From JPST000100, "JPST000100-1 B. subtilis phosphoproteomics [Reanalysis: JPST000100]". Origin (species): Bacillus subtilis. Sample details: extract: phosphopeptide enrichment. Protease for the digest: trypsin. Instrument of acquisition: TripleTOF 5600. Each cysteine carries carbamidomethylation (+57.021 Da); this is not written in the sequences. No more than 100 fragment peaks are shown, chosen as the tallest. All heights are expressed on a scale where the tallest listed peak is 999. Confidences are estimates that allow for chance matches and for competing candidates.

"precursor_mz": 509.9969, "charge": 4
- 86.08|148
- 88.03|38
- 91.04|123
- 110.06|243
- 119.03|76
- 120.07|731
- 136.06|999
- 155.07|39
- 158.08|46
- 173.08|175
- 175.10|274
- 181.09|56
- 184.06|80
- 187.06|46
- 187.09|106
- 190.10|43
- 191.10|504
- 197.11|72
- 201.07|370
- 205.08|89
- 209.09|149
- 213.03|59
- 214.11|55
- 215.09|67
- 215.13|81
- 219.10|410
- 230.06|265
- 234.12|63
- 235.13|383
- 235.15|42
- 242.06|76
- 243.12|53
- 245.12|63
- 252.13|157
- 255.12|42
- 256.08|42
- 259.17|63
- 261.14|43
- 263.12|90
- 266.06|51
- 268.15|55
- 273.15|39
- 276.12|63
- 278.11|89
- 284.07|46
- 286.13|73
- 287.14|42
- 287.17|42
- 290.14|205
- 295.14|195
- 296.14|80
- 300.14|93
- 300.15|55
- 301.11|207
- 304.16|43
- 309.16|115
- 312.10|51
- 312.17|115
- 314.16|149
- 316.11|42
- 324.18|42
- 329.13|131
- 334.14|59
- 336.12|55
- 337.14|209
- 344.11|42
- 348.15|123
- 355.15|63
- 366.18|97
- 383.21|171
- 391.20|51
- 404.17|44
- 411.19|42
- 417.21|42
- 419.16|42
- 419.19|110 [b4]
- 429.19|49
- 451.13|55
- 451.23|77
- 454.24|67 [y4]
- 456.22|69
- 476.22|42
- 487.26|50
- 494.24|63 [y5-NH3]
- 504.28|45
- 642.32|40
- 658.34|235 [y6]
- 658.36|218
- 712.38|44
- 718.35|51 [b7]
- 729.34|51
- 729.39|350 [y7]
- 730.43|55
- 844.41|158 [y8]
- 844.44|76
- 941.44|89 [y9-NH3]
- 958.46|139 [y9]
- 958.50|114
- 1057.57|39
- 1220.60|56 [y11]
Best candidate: AFAELADVYVNDAFGAAHR (confidence 0.90)
Modifications: none
Explained intensity: 11%
Protein: Phosphoglycerate kinase (pgk, P40924)
Residues: 133-151
Taxon: Bacillus subtilis
Measured neutral mass: 2035.958 Da